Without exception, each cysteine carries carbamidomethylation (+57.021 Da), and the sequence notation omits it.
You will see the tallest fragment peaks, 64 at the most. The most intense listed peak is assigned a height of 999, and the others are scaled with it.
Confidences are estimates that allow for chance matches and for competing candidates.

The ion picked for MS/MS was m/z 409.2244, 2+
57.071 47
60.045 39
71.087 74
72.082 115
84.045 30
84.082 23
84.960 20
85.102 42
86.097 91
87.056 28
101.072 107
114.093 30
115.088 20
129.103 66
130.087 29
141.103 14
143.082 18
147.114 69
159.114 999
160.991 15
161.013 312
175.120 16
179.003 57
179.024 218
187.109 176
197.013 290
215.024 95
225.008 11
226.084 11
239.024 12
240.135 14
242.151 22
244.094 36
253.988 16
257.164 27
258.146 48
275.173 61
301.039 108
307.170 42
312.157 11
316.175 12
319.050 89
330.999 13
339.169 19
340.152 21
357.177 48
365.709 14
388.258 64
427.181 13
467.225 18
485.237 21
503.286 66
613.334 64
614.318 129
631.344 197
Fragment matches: 60.045 is a1, 72.082 is imm. V, 84.045 is imm. Q-NH3, 84.082 is imm. K-NH3, 86.097 is imm. L/I, 101.072 is imm. Q, 129.103 is y1-H2O, 130.087 is y1-NH3, 147.114 is y1, 159.114 is a2, 187.109 is b2, 242.151 is int(LQ), 244.094 is int(QD), 257.164 is y2-H2O, 258.146 is y2-NH3, 275.173 is y2, 307.170 is y5-H2O^2, 316.175 is y5^2, 357.177 is int(QDL), 365.709 is y6^2, 388.258 is y3, 485.237 is int(QDLQ), 503.286 is y4, 613.334 is y5-H2O, 614.318 is y5-NH3, 631.344 is y5
Peptide call: SVQDLQK (confidence 99%)
Molecular formula: C34H60N10O13 | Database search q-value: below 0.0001 | Observed mass: 816.434 Da

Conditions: The proteins underwent trypsin digestion. The data come from Q Exactive.